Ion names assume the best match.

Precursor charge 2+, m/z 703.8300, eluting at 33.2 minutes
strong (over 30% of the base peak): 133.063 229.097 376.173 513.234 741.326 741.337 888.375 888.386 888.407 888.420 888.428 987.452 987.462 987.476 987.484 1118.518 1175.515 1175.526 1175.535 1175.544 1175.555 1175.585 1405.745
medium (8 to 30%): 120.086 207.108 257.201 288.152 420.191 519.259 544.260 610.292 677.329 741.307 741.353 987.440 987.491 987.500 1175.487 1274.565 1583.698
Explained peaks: y1 (133.063) | y4 (420.191) | y5 (519.259) | b6 (513.234) | b7 (610.292) | b8 (741.326) | b9 (888.386) | b10 (987.462) | b11 (1118.518) | b12 (1175.526) | b13 (1274.565) | int PMF (376.173)
Best hit: APSADAPMFVMGVN
Certainty: 0.99
Molecular formula: C61H95N15O19S2; Intensity explained: 35%; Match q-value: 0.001; Source protein: Glyceraldehyde-3-phosphate dehydrogenase (GAPDH, P04406); Location: 123-136; Organism: Homo sapiens; Neutral mass: 1405.645 Da; Order taken from the database: A1-A6

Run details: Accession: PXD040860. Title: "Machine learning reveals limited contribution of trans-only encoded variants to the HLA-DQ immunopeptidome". Source organism: Homo sapiens. Recorded for this sample: run type: fraction series; strain: IHW09075; material: HLA-homozygous B lymphoblastoid cells; medium: RPMI with 15% fetal bovine serum and sodium pyruvate; extract: HLA-DQ-bound peptides (SPVL3 antibody affinity eluate); fraction: RP-HPLC fraction 23. These are peptides measured without any protease digest. What were the spectra measured on? TripleTOF 5600.